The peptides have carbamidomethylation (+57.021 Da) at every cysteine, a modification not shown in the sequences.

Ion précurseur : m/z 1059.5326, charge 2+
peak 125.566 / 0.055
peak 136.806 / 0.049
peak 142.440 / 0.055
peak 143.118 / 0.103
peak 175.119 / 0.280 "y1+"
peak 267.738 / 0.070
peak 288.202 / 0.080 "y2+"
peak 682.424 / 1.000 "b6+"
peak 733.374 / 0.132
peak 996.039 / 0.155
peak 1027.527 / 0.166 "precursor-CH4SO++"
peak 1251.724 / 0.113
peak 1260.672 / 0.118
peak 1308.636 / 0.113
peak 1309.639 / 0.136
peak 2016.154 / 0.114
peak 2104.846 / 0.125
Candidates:
1. RLLALDPM[Oxidation]M[Oxidation]EQEIEEIR (60%)

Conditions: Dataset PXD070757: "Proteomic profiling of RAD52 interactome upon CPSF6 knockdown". The material is from Homo sapiens. The sample: strain: HEK293T; material: cells; genotype: control shRNA; extract: anti-FLAG immunoprecipitation. Proteolytic enzyme: trypsin. MS/MS on Q Exactive, fragmentation by HCD.